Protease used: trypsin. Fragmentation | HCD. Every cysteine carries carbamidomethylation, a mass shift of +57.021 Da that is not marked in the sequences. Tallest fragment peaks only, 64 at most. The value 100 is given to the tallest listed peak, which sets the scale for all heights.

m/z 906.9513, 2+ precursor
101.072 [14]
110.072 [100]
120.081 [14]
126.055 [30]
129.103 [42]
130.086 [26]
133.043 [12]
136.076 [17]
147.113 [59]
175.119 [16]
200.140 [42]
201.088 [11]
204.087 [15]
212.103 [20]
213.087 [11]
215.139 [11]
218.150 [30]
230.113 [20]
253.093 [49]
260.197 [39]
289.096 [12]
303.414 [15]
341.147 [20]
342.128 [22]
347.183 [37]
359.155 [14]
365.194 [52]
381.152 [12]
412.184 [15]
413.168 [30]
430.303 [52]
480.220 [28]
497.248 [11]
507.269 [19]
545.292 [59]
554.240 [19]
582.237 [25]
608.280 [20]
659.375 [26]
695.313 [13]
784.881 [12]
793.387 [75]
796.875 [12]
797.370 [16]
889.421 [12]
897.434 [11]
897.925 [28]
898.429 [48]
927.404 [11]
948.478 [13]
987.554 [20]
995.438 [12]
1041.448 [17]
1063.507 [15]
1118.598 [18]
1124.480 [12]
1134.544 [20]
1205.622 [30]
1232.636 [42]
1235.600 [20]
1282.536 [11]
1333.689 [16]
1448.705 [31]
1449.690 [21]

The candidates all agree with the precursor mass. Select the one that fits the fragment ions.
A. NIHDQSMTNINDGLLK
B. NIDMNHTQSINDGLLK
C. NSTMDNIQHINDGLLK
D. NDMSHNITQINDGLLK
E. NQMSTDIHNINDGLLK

A
A count of matched b and y ions gives 16 for A, 7 for B, 5 for C, 5 for D and 6 for E.

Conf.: 99%
Fragment ions: {"110.072": "H immonium", "793.387": "y14++", "147.113": "y1", "365.194": "b3", "430.303": "y4", "253.093": "internal HD", "898.429": "prec-NH3++", "129.103": "y1-H2O", "200.140": "a2", "260.197": "y2", "347.183": "b3-H2O", "1448.705": "y13", "1205.622": "y11", "480.220": "b4", "130.086": "y1-NH3", "659.375": "y6", "608.280": "b5", "987.554": "y9", "1118.598": "y10", "1041.448": "b9", "1333.689": "y12", "101.072": "Q immonium", "695.313": "b6", "381.152": "internal HDQ", "784.881": "y14-NH3++", "927.404": "b8"}